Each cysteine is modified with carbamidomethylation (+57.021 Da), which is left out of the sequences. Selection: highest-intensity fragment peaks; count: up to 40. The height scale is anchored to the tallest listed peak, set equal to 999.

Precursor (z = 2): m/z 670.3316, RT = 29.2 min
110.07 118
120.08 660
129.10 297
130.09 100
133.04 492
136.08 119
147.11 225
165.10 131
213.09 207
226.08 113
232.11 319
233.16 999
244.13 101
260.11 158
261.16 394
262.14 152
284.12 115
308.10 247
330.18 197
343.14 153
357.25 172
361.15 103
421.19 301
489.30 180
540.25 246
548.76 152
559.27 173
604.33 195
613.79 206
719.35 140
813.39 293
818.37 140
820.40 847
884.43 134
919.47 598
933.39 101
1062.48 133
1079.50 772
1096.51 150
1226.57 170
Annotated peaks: y1 +K = 147.11; y2 +D = 262.14; y4 +KV = 489.30; y5 +D = 604.33; y6 +D = 719.35; y7 +T = 820.40; y8 +V = 919.47; y9 +C = 1079.50; y9²⁺ = 540.25; y10 +F = 1226.57; y10²⁺ = 613.79; b2 +IF = 261.16; b3 +C = 421.19; y1-H2O = 129.10; y1-NH3 = 130.09; y2-H2O = 244.13; y9-NH3 = 1062.48; a2 = 233.16; int. CV-CO = 232.11; int. CV = 260.11; int. FC = 308.10; int. CVT-H2O = 343.14; int. CVT = 361.15; imm(F) = 120.08; imm(C(cam)) = 133.04
Proposed peptide: IFCVTDDKVDK
Estimated confidence: 0.99
Competing matches: none
Mods: only the fixed ones | Calculated mass: 1338.6490 Da | Precursor error: -0.2 ppm | Bonds covered: 9 of 10 | Measured neutral mass: 1338.649 Da

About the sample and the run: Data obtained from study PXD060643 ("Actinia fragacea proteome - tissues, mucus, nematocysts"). The sample material stems from Actinia fragacea. Conditions of this sample: material: nematocysts; extract: SDT buffer protein extract, trypsin digest. Proteolysis was carried out with trypsin. What were the spectra measured on? Q Exactive HF.